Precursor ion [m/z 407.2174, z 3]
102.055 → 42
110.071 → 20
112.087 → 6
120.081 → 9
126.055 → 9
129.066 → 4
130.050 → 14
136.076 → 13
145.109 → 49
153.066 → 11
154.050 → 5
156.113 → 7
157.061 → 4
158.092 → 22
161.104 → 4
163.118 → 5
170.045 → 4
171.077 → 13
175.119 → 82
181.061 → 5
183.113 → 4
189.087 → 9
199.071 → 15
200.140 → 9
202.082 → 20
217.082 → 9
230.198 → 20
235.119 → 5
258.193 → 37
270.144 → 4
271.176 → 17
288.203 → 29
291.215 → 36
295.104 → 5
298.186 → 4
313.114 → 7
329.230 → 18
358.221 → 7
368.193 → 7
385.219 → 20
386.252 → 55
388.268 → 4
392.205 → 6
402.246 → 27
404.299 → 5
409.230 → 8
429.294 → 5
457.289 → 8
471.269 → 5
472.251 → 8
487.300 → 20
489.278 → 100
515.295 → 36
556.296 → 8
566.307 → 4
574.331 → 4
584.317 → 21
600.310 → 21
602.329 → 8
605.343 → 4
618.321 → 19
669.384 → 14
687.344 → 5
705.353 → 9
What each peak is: 175.119 [y1 +R], 288.203 [y2 +L], 402.246 [y3 +N], 489.278 [y4 +S], 618.321 [y5 +E], 705.353 [y6 +S], 258.193 [b1 +(+144.10)-L], 329.230 [b2 +A], 386.252 [b3 +G], 515.295 [b4 +E], 602.329 [b5 +S], 158.092 [y1-NH3], 271.176 [y2-NH3], 385.219 [y3-NH3], 471.269 [y4-H2O], 472.251 [y4-NH3], 600.310 [y5-H2O], 687.344 [y6-H2O], 584.317 [b5-H2O], 230.198 [a1], 487.300 [a4], 574.331 [a5], 129.066 [internal AG], 189.087 [internal ES-CO], 199.071 [internal ES-H2O], 202.082 [internal SN], 217.082 [internal ES], 102.055 [imm. E], 112.087 [imm. R-NH3], 145.109 [tag ion]
Call: (+144.10)-LAGESESNLR [secure, 99%]
Chemical formula: C47[13C]3H86N15[15N]O19; Calculated monoisotopic mass: 1218.6326 Da; From protein: Transitional endoplasmic reticulum ATPase (Vcp, Q01853); Residues: 278-287; Organism: Mus musculus; Neutral mass: 1218.630 Da; Stretches of unproven order: none

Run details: The sample analysed here came from Mus musculus. Experimental condition: material: sperm; itraq mix: Cmtm4 knockout and wild type. Digestion protease: trypsin. Note that the instrument was Q Exactive.